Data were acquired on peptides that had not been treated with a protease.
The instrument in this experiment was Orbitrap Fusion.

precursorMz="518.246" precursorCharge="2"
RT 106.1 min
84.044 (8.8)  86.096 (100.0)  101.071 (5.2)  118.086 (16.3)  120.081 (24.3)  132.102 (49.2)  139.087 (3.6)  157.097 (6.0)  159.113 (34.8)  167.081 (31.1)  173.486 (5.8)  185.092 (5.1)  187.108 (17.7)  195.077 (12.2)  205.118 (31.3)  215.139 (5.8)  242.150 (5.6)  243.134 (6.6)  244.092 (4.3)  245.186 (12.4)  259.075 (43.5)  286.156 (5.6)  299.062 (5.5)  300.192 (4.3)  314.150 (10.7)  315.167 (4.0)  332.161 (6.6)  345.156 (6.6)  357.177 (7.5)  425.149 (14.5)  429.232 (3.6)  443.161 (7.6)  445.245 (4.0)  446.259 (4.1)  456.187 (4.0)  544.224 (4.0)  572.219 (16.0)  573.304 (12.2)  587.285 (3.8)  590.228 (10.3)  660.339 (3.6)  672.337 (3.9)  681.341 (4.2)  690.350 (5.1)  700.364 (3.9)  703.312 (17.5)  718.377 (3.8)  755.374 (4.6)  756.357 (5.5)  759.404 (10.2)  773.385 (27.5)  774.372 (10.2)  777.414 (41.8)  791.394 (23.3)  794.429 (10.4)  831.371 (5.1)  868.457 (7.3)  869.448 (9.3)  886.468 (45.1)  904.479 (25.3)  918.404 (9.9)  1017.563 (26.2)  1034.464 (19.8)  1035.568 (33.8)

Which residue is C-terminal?
V = valine.

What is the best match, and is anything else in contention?
* (pyro)-QM(ox)PSFLQSV: 0.99

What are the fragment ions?
m/z 118.09: y1 +V
m/z 205.12: y2 +S
m/z 446.26: y4 +LQ
m/z 777.41: y7 +PSF
m/z 259.08: b2 +(pyro)-QM(ox)
m/z 443.16: b4 +PS
m/z 590.23: b5 +F
m/z 703.31: b6 +L
m/z 831.37: b7 +Q
m/z 918.40: b8 +S
m/z 187.11: y2-H2O
m/z 315.17: y3-H2O
m/z 429.23: y4-NH3
m/z 759.40: y7-H2O
m/z 195.08: b2-CH4SO
m/z 425.15: b4-H2O
m/z 572.22: b5-H2O
m/z 84.04: a1
m/z 157.10: int(PS-CO)
m/z 167.08: int(PS-H2O)
m/z 185.09: int(PS)
m/z 242.15: int(LQ)
m/z 314.15: int(PSF-H2O)
m/z 332.16: int(PSF)
m/z 445.25: int(PSFL)
m/z 573.30: int(PSFLQ)
m/z 660.34: int(PSFLQS)
m/z 86.10: Imm-L/I
m/z 101.07: Imm-Q
m/z 120.08: Imm-F

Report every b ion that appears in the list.
b2, b4, b5, b6, b7 and b8.

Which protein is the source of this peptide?
DNA-dependent protein kinase catalytic subunit (PRKDC, P78527), residues 409 to 417.